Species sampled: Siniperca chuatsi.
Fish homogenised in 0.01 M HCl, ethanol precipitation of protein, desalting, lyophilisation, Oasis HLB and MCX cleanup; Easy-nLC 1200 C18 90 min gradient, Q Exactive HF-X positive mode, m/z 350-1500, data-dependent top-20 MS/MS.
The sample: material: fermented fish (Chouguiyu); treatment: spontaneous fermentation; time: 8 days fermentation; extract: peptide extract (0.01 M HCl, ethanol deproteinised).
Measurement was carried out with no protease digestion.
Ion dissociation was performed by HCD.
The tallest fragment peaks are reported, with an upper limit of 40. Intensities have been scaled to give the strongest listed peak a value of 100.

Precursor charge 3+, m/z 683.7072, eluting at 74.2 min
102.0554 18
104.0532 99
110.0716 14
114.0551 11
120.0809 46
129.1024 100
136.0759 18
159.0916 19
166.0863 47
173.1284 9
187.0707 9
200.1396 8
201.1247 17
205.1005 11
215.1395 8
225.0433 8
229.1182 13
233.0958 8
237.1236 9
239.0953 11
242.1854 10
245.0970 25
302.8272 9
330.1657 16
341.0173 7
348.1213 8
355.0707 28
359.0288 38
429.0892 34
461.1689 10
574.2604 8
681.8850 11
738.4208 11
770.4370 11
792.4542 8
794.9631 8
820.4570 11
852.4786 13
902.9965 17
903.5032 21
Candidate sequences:
#1 [Acetyl]-AMTDLLKAEEIKKALDAF 99%
Calculated mass: 2048.0864 Da
Precursor error: +6.5 ppm
Matched intensity: 59%
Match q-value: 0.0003
From protein: Parvalbumin (PVALB1, A0A0G2UM98)
Protein positions: 2-19
Peaks accounted for:
ion	m/z
y1	166.09
y2	237.12
y7	792.45
y12++	681.89
y13++	738.42
y14++	794.96
y15++	852.48
y16++	903.00
b1	114.06
b2	245.10
b4	461.17
b5	574.26
int. DA	187.07
int. KA	200.14
int. DL-CO	201.12
int. MT-CO	205.10
int. DL	229.12
int. MT	233.10
int. LK	242.19
int. TDL	330.17
int. MTD	348.12
imm E	102.06
imm M	104.05
imm F	120.08
y16++ isotope	903.50